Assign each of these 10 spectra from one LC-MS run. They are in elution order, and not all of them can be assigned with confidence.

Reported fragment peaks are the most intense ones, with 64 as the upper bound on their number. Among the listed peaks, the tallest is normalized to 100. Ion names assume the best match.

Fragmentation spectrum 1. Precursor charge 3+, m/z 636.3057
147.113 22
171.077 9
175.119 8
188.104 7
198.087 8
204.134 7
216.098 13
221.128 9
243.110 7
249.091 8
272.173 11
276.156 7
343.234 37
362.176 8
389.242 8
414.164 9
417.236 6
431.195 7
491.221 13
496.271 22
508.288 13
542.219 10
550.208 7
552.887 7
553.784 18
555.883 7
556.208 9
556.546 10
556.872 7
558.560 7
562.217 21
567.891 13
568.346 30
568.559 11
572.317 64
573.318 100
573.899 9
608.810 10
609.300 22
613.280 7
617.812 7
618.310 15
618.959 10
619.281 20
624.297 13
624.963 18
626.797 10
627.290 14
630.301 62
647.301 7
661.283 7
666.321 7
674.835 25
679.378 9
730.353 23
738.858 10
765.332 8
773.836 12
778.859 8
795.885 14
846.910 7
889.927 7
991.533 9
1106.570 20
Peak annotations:
- y1 +K, 147.113
- y3 +PV, 343.234
- y5 +PQ, 568.346
- y7^2 +HQ, 417.236
- y9 +GT, 991.533
- y9^2, 496.271
- y10 +N[Deamidated], 1106.570
- y10^2, 553.784
- y11^2 +Q, 617.812
- y12^2 +N, 674.835
- y13^2 +Q, 738.858
- y14^2 +N, 795.885
- y16^2 +ST, 889.927
- b2 +QS, 216.098
- y6-17, 679.378
- y11-18^2, 608.810
- y11-17^2, 609.300
- y12-17^2, 666.321
- y13-17^2, 730.353
- b2-18, 198.087
- b4-17, 414.164
- b5-17, 542.219
- b12-18^2, 661.283
- b14-18^2, 773.836
- a2, 188.104
- precursor-18^3, 630.301
- int(NQ), 243.110
Suggested sequence: QSTNQNQN[Deamidated]GTHQPQPVK
Match confidence: confident
Modifications: deamidation on N8
Calculated mass: 1905.8929 Da
Matched intensity: 46%
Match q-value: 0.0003
From protein: SAGA complex/transcription factor TFIID complex subunit TAF5 (TAF5, P38129)
Stretches of unproven order: G9-T10, H11-Q12, P13-Q14, P15-V16

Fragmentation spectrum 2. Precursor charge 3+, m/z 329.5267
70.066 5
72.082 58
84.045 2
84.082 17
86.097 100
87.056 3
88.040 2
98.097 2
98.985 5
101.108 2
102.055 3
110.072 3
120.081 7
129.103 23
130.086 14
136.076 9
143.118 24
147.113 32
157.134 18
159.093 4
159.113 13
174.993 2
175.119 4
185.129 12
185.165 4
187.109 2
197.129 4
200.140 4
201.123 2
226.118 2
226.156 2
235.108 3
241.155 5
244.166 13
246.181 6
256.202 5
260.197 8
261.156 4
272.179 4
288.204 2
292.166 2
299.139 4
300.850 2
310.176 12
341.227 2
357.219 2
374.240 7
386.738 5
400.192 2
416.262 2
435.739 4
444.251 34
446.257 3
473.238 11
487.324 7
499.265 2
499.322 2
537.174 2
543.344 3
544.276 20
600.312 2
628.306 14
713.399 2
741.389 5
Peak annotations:
- y1 +K, 147.113
- y2 +V, 246.181
- b2 +LA, 185.129
- b3 +R, 341.227
- b5 +D[Carbamidomethyl]D, 628.306
- b6 +L, 741.389
- y1-18, 129.103
- y1-17, 130.086
- a2, 157.134
- a5, 600.312
- a6, 713.399
- int(ARD[Carbamidomethyl]), 400.192
- immonium V, 72.082
- immonium K-17, 84.082
- immonium L/I, 86.097
- immonium D, 88.040
- immonium K, 101.108
Suggested sequence: LARD[Carbamidomethyl]DLVK
Match confidence: doubtful
Also possible: LARDD[Carbamidomethyl]LVK (doubtful)

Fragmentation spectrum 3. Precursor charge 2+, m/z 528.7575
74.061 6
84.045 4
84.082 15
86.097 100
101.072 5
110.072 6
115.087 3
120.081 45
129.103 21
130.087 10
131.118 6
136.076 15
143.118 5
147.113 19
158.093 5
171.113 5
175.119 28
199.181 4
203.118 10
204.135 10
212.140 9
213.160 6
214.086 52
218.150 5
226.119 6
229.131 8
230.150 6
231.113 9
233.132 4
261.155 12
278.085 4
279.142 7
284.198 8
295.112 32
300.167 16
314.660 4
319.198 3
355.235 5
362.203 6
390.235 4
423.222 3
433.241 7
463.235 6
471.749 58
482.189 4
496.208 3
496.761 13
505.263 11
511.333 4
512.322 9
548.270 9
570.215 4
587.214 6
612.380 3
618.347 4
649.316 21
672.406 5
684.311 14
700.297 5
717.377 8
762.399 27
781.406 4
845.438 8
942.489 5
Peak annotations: nothing assigned
Suggested sequence: no reliable match

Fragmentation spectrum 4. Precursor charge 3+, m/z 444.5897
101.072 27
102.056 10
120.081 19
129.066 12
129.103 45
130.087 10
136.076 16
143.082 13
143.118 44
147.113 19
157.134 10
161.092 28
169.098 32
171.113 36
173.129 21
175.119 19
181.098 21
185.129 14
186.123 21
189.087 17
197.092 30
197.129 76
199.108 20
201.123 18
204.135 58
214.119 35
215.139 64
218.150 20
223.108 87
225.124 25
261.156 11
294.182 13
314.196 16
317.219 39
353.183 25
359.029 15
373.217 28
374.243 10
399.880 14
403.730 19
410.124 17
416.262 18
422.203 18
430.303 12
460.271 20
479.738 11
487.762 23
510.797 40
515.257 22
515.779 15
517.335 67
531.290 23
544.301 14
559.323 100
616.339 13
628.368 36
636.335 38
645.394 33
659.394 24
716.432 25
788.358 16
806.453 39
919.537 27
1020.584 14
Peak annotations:
- y1 +R, 175.119
- y3 +QI, 416.262
- y4 +D, 531.290
- y6 +FK, 806.453
- y6^2, 403.730
- y7 +L, 919.537
- y7^2, 460.271
- y8 +T, 1020.584
- y8^2, 510.797
- y9^2 +P, 559.323
- y9^3, 373.217
- y10^2 +N, 616.339
- b2 +VN, 214.119
- b2-17, 197.092
- a2, 186.123
- immonium Q, 101.072
- immonium F, 120.081
Suggested sequence: VNPTLFKDQIR at M+1
Match confidence: confident
Modifications: none
Calculated mass: 1329.7405 Da
Matched intensity: 29%
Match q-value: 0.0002
From protein: Sister chromatid cohesion protein PDS5 (PDS5, Q04264)
Stretches of unproven order: F6-K7, Q9-I10

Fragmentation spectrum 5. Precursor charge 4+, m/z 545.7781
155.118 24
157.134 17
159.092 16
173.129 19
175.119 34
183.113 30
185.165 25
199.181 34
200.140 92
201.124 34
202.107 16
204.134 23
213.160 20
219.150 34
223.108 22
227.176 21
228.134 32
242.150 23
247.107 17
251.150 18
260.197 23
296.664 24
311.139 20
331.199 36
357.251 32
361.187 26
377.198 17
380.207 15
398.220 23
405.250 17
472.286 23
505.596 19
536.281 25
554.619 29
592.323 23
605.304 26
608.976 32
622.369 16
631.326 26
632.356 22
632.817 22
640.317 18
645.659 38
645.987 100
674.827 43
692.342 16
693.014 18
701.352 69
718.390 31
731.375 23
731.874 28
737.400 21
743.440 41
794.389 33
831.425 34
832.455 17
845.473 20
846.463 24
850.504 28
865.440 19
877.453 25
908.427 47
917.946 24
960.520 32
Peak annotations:
- y1 +R, 175.119
- y2 +W[Oxidation], 377.198
- y4 +SK, 592.323
- y4^2, 296.664
- y7 +SND, 908.427
- y10^2 +DKI, 632.817
- y11^2 +H, 701.352
- y12^3 +I, 505.596
- y13^2 +F, 831.425
- y13^3, 554.619
- y14^3 +Y, 608.976
- b2 +NL, 228.134
- y11-18^2, 692.342
- a2, 200.140
- int(FIH), 398.220
- immonium W, 159.092
Suggested sequence: NLQYFIHDKISNDSKW[Oxidation]R
Match confidence: fairly confident
Modifications: oxidation on W16
Calculated mass: 2179.0811 Da
Matched intensity: 29%
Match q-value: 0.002
From protein: 5'-3' exoribonuclease 1 (XRN1, P22147)
Stretches of unproven order: N1-L2, D8-I10, S11-D13, S14-K15

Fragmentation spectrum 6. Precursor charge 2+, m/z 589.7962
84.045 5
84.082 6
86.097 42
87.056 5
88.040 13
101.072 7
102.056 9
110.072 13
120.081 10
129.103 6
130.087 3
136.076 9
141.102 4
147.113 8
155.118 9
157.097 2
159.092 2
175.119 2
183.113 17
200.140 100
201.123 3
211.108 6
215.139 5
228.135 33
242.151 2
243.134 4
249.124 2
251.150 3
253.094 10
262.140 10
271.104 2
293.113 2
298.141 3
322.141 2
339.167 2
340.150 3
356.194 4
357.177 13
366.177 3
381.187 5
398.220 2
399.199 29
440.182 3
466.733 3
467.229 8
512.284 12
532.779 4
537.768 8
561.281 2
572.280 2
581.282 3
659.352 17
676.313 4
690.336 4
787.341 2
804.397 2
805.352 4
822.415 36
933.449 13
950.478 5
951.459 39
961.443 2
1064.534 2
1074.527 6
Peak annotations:
- y1 +K, 147.113
- y2 +D, 262.140
- y3 +H, 399.199
- y4 +I, 512.284
- y5 +F, 659.352
- y6 +Y, 822.415
- y7 +Q[Deamidated], 951.459
- y8 +L, 1064.534
- y8^2, 532.779
- b2 +NL, 228.135
- b3 +Q[Deamidated], 357.177
- y1-18, 129.103
- y1-17, 130.087
- y3-18, 381.187
- y6-18, 804.397
- y7-18, 933.449
- y7-18^2, 467.229
- b2-17, 211.108
- b3-18, 339.167
- b3-17, 340.150
- a1, 87.056
- a2, 200.140
- precursor-17^2, 581.282
- int(LQ[Deamidated]-28), 215.139
- int(LQ[Deamidated]), 243.134
- int(IH), 251.150
- int(HD), 253.094
- int(Q[Deamidated]Y), 293.113
- int(IHD), 366.177
- int(FIH), 398.220
- int(Q[Deamidated]YF), 440.182
- int(YFIH), 561.281
- immonium K-17, 84.082
- immonium L/I, 86.097
- immonium D, 88.040
- immonium H, 110.072
- immonium F, 120.081
- immonium Y, 136.076
Suggested sequence: NLQ[Deamidated]YFIHDK
Match confidence: confident
Modifications: deamidation on Q3
Calculated mass: 1177.5768 Da
Matched intensity: 81%
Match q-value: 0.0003
From protein: 5'-3' exoribonuclease 1 (XRN1, P22147)
Stretches of unproven order: none

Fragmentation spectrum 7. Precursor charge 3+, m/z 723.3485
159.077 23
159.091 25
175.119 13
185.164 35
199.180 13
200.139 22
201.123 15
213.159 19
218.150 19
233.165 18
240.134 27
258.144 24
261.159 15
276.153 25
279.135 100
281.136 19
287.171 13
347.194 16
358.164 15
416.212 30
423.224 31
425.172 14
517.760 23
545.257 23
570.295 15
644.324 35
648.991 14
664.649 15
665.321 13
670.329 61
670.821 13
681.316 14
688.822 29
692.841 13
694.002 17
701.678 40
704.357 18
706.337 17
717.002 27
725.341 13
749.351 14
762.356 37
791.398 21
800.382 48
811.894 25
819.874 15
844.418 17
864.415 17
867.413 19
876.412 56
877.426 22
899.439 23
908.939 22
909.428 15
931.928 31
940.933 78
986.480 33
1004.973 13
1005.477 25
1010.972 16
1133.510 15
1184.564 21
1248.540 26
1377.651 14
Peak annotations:
- y2 +EK, 276.153
- y3 +F, 423.224
- y4 +F, 570.295
- y6 +ET, 800.382
- y7 +V, 899.439
- y8 +S, 986.480
- y9 +M[Oxidation], 1133.510
- y10 +D, 1248.540
- y11^2 +K, 688.822
- y12^2 +F, 762.356
- y13^2 +V, 811.894
- y14^2 +E, 876.412
- y15^2 +E, 940.933
- y16^2 +K, 1004.973
- y17^3 +A, 694.002
- b2 +SA, 159.077
- b3 +K, 287.171
- b4 +E, 416.212
- b5 +E, 545.257
- b6 +V, 644.324
- b7 +F, 791.398
- b9^2 +KD, 517.760
- b17^2, 1010.972
- y2-18, 258.144
- y14-64^2, 844.418
- y14-18^2, 867.413
- y15-64^2, 908.939
- y15-18^2, 931.928
- precursor-64^3, 701.678
- precursor-18^3, 717.002
- int(AK), 200.139
- y16^2 iso1, 1005.477
Suggested sequence: SAKEEVFKDM[Oxidation]SVETFFEK at M+1
Match confidence: confident
Modifications: oxidation on M10
Calculated mass: 2166.0191 Da
Matched intensity: 57%
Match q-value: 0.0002
From protein: Nucleolar complex protein 2 (NOC2, P39744)
Stretches of unproven order: E13-T14

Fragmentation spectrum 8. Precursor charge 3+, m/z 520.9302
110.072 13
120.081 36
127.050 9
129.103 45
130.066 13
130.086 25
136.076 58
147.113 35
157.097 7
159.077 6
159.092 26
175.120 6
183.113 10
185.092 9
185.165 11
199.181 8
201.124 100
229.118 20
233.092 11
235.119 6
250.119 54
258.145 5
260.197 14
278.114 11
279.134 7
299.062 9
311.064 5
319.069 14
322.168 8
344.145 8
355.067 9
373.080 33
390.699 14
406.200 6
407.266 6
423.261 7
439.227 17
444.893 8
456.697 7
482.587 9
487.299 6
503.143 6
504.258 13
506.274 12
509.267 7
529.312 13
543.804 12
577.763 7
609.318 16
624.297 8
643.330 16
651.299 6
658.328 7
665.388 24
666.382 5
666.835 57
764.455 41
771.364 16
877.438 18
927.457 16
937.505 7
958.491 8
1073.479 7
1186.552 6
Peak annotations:
- y1 +K, 147.113
- y2 +L, 260.197
- y3 +F, 407.266
- y7, 958.491
- y8^2 +K, 543.804
- y9^2 +M, 609.318
- y10^2 +D, 666.835
- y10^3, 444.893
- y11^3 +L, 482.587
- b2 +DL, 229.118
- b3 +D, 344.145
- b7^2, 456.697
- b9^2 +LE, 577.763
- b10^2 +F, 651.299
- y1-18, 129.103
- y1-17, 130.086
- y10-17^2, 658.328
- a2, 201.124
- immonium H, 110.072
- immonium F, 120.081
Suggested sequence: DLDMKDH[Carbamidomethyl]LEFLK
Match confidence: tentative
Also possible: DLDMKD[Carbamidomethyl]HLEFLK (doubtful)

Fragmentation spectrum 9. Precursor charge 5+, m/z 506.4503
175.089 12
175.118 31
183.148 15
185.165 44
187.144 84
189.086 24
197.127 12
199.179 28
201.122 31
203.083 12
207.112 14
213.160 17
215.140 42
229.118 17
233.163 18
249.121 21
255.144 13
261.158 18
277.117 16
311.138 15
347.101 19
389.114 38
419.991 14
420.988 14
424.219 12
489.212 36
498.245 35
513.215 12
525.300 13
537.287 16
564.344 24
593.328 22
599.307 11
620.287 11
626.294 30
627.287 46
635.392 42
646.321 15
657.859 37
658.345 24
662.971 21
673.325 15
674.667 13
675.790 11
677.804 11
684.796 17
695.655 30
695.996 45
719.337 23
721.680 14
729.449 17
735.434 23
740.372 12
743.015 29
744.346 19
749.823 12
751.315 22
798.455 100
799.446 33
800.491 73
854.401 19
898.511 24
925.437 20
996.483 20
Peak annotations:
- y1 +R, 175.118
- y4 +GHE, 498.245
- y5 +E, 627.287
- y6 +I, 740.372
- y7 +N, 854.401
- y8 +A, 925.437
- y9 +A, 996.483
- y17^3, 695.655
- y18^3 +A, 719.337
- y19^3 +A, 743.015
- b2 +TS, 189.086
- b6-18, 525.300
Suggested sequence: TSIAAVEDH[Carbamidomethyl]IM[Oxidation]KYAANIEGHER
Match confidence: doubtful
Also possible: TSIAAVEDHIM[Oxidation]K[Carbamidomethyl]YAANIEGHER (doubtful); TSIAAVED[Carbamidomethyl]HIM[Oxidation]KYAANIEGHER (doubtful); TSIAAVE[Carbamidomethyl]DHIM[Oxidation]KYAANIEGHER (doubtful)

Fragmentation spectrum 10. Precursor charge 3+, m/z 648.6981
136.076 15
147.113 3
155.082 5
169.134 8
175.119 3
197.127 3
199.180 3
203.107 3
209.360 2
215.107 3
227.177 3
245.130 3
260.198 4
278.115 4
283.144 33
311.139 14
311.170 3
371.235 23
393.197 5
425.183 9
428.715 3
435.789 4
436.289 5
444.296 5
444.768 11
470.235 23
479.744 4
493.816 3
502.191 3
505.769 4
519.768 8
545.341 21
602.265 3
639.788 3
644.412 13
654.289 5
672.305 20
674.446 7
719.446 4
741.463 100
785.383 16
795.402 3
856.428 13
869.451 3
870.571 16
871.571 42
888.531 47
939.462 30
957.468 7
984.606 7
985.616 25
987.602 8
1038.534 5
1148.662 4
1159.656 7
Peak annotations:
- y1 +R, 175.119
- y4 +GLV, 444.296
- y5 +T, 545.341
- y6 +V, 644.412
- y7 +P, 741.463
- y7^2, 371.235
- y8 +F, 888.531
- y8^2, 444.768
- y9 +V, 987.602
- b6, 672.305
- b7 +I, 785.383
- b8 +A, 856.428
- b9 +T, 957.468
- b6-18, 654.289
- b9-18, 939.462
- b10-18, 1038.534
- int(GP), 155.082
- int(PV-28), 169.134
- int(PV), 197.127
- int(FP), 245.130
Suggested sequence: [Carbamidomethyl]-IGPM[Oxidation]EAIATVFPVTGLVR
Match confidence: doubtful
Also possible: IGPM[Oxidation]E[Carbamidomethyl]AIATVFPVTGLVR (doubtful)

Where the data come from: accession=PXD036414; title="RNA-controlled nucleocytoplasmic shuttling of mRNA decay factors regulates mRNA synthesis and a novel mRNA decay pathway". The biological source of the sample is Saccharomyces cerevisiae. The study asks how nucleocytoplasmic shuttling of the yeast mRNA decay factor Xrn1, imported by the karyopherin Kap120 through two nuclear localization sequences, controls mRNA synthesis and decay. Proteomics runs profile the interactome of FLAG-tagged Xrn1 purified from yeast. Experimental condition: treatment: anti-FLAG pull-down (bait Xrn1-FLAG); extract: SDS-PAGE in-gel tryptic digest. Cleaved with trypsin. Spectra were acquired by HCD fragmentation; the instrument was Q Exactive.